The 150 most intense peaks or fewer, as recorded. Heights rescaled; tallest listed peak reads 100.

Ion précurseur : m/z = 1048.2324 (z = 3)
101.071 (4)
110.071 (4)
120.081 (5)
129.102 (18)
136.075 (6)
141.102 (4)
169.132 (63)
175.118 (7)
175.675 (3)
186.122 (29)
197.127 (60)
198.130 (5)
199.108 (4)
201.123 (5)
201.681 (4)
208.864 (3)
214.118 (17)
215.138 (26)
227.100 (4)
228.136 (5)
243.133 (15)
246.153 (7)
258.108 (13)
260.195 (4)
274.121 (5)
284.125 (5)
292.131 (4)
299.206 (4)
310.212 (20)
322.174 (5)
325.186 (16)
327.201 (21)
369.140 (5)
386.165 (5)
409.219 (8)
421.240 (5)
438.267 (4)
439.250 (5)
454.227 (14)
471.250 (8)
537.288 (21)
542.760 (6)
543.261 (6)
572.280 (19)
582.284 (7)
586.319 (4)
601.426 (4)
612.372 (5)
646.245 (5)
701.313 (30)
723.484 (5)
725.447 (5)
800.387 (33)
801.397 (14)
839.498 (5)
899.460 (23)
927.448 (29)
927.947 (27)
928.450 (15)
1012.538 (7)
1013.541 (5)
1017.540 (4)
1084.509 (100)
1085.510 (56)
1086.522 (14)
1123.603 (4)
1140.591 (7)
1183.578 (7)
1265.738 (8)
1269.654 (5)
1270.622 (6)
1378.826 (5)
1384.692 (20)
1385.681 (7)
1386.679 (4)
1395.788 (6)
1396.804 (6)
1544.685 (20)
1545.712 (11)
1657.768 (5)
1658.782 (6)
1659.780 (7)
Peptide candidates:
#1 NVLVDIGKLEAILPVQEQVPGETYPHGAR [90%]
Modifications: none; Chemical formula: C141H228N38O43; Error: -2.2 ppm; Source protein: Transcription termination/antitermination protein NusA (nusA, Q9KYR1); Species: Streptomyces coelicolor; Stretches of unproven order: N1-V2, V4-K8, L9-I12, P14-Q18, P20-Y24, P25-G27
Fragment annotation: 101.071 [imm. Q]; 110.071 [imm. H]; 136.075 [imm. Y]; 175.118 [y1]; 186.122 [a2]; 214.118 [b2]; 246.153 [y2]; 284.125 [internal PGE]; 299.206 [a3]; 310.212 [internal LPV]; 325.186 [internal PVQ]; 327.201 [b3]; 386.165 [internal QEQ]; 438.267 [internal LPVQ]; 454.227 [internal PVQE]; 537.288 [y5]; 542.760 [y10 2+]; 543.261 [y10 2+ iso1]; 582.284 [internal PVQEQ]; 839.498 [b8]; 1084.509 [y10]; 1085.510 [y10 iso1]; 1086.522 [y10 iso2]; 1183.578 [y11]; 1265.738 [b12]; 1378.826 [b13]
Likely co-fragmented peptide: EIPVIC(cam)DEQLVVEYYAR [z=2] - 243.133 [b2]; 409.219 [y3]; 439.250 [b4]; 572.280 [y4]; 800.387 [y6]; 899.460 [y7]; 1012.538 [y8]

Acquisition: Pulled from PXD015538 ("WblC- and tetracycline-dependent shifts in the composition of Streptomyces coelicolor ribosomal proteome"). Sample species: Streptomyces coelicolor A3(2). The sample: strain: A3(2); material: 70S ribosome fraction; genotype: wild type; treatment: untreated. Proteins were digested with trypsin. Spectra were acquired by HCD fragmentation; the instrument was Q Exactive.